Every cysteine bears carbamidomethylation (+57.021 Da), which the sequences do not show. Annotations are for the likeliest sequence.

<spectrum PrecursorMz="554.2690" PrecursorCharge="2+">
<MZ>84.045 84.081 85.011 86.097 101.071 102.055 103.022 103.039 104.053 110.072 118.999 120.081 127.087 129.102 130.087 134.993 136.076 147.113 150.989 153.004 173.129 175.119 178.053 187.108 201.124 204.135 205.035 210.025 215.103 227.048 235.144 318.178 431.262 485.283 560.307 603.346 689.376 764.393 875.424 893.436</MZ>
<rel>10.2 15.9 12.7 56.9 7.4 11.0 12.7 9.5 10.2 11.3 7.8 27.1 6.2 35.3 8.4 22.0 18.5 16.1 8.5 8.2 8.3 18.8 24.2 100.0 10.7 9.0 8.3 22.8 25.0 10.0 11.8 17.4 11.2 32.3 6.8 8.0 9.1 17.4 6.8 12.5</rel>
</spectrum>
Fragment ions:
  187.108 a2+
  86.097 L/I immonium
  129.102 y1-H2O+
  120.081 F immonium
  215.103 b2+
  318.178 y3+
  764.393 y7+
  147.113 y1+
  84.081 K-NH3 immonium
  893.436 y8+
  431.262 y4+
  102.055 E immonium
  84.045 E-H2O immonium
  204.135 y2+
  130.087 y1-NH3+
  560.307 y5+
  875.424 y8-H2O+
First choice: DVEGFELNGK
Estimated probability: 99%
Other candidates: none found
Modifications: none
Chemical formula: C48H74N12O18
Backbone bonds with an ion: 7 of 9
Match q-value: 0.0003
Measured neutral mass: 1106.523 Da
Residues whose order the peaks leave open: D1-V2, G4-F5

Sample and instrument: The study's record names Chlamydomonas reinhardtii and Saccharomyces cerevisiae. Recorded for this sample: material: cell lysate; medium: full medium with 2% glucose; extract: GFP-Trap co-immunoprecipitation, on-bead tryptic digest. The sample was digested using trypsin. The mass spectrometer was Q Exactive HF. Fragment peaks have been charge-reduced to 1+ wherever their charge could be determined.